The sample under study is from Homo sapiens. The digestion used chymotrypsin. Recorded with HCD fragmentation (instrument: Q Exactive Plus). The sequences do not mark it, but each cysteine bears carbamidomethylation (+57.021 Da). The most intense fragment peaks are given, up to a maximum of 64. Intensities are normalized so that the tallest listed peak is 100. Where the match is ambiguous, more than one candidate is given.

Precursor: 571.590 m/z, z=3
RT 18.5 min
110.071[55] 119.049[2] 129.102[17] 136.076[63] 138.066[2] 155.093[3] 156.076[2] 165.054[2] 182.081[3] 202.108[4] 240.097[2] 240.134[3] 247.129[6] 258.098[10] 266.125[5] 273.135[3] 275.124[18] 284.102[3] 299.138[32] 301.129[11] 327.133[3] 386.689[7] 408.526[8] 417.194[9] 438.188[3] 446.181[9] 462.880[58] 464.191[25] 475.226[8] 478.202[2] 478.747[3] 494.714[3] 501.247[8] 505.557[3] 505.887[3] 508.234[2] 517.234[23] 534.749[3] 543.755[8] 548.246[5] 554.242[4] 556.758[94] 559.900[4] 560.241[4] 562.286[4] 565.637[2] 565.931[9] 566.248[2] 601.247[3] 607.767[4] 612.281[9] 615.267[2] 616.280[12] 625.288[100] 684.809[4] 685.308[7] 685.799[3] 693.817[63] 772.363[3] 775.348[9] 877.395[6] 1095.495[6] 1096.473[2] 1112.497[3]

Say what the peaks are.
y1 +Y 182.081 | y3 +RY 501.247 | y5 +RD 772.363 | y5²⁺ 386.689 | y7²⁺ +QD 508.234 | y8 +P 1112.497 | y8²⁺ 556.758 | y9²⁺ +H 625.288 | y9³⁺ 417.194 | y10²⁺ +H 693.817 | y10³⁺ 462.880 | y11²⁺ +Y 775.348 | y11³⁺ 517.234 | b2 +YY 327.133 | b3 +H 464.191 | b4 +H 601.247 | b4²⁺ 301.129 | b10²⁺ 684.809 | y8-NH3 1095.495 | y8-NH3²⁺ 548.246 | y10-NH3²⁺ 685.308 | b3-H2O 446.181 | a2 299.138 | internal HH-CO 247.129 | internal HH 275.124 | internal YHH 438.188 | internal HPQD 478.202 | imm H 110.071 | imm Y 136.076

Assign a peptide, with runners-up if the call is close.
YYHHPQDRDRYY (0.99)